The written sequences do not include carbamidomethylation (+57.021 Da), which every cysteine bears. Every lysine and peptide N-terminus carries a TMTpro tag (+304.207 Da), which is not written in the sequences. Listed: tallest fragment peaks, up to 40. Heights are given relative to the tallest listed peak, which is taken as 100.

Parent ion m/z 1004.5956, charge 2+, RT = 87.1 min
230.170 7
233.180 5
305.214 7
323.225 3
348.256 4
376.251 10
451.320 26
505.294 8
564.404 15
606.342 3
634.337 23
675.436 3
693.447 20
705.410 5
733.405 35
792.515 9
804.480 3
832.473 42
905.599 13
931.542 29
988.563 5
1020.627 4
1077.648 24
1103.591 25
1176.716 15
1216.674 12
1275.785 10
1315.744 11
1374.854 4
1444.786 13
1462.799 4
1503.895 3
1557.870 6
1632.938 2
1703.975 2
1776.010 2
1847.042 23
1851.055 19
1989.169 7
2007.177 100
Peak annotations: 451.320 = y1, 564.404 = y2, 693.447 = y3, 792.515 = y4, 905.599 = y5, 1020.627 = y6, 1077.648 = y7, 1176.716 = y8, 1275.785 = y9, 1374.854 = y10, 1503.895 = y11, 1632.938 = y12, 376.251 = b1, 505.294 = b2, 634.337 = b3, 733.405 = b4, 832.473 = b5, 931.542 = b6, 988.563 = b7, 1103.591 = b8, 1216.674 = b9, 1315.744 = b10, 1444.786 = b11, 1557.870 = b12, 675.436 = y3-H2O, 348.256 = a1, 606.342 = a3, 705.410 = a4, 804.480 = a5, 305.214 = intact tag
Candidate peptides:
1. AEEVVVGDLVEIK	very strong
Mods: only the fixed ones
Elemental formula: C78[13C]14H156N16[15N]4O28
Monoisotopic mass: 2007.1749 Da
Share of listed intensity explained: 69%
Backbone bonds with an ion: 12 of 12
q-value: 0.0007
Protein match: Sodium/potassium-transporting ATPase subunit alpha-3 (Atp1a3, P06687)
Taxon: Rattus norvegicus
Specificity: one end was not made by the enzyme
Residues whose order the peaks leave open: none

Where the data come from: The sample is from Rattus norvegicus. Recorded for this sample: material: hippocampus; time: aged (70 weeks old at start); tmt mix: ethanol gavage and water gavage rats; fraction: 18. For digestion, trypsin was used. Instrument of acquisition: Q Exactive HF.